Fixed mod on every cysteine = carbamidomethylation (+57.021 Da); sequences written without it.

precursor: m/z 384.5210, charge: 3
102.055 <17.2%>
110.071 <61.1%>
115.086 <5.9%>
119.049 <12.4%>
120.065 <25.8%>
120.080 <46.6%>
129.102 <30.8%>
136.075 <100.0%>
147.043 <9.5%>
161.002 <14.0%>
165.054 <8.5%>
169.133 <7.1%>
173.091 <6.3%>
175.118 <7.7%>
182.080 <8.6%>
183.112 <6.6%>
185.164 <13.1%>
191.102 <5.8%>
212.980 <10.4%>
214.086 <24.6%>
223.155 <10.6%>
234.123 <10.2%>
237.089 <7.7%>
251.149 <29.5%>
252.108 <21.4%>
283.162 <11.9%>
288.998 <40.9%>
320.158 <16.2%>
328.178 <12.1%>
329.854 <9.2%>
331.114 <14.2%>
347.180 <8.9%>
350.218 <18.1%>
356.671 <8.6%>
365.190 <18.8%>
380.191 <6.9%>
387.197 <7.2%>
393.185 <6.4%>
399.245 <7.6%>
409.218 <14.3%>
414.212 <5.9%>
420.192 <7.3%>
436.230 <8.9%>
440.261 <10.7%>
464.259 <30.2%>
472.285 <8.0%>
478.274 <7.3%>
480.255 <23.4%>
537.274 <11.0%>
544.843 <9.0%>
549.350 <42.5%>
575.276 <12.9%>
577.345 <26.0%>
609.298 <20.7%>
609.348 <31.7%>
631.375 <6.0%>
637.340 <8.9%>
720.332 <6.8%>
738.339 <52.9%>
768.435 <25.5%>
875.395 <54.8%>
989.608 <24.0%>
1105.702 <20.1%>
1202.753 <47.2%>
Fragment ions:
182.080  y1
409.218  y3
480.255  y4
609.298  y5
738.339  y6
875.395  y7
414.212  b3
720.332  y6-H2O
380.191  LHE internal
102.055  imm. E
110.071  imm. H
136.075  imm. Y
Proposed peptide: YLHEEAARY (confidence 0.99)
Molecular formula: C52H74N14O16 | Explained intensity: 31% | Bonds covered: 6 of 8

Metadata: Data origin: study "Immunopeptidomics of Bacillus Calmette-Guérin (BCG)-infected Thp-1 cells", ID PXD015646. Experimental condition: organism: Homo sapiens infected with Mycobacterium bovis BCG; strain: THP-1; material: macrophage-like cells (PMA-differentiated); treatment: infection with BCG-GFP; extract: HLA class I-bound peptides (W6/32 immunoprecipitation); fraction: pooled even HPLC fractions. These are peptides measured without any protease digest. These spectra were measured on Orbitrap Fusion Lumos.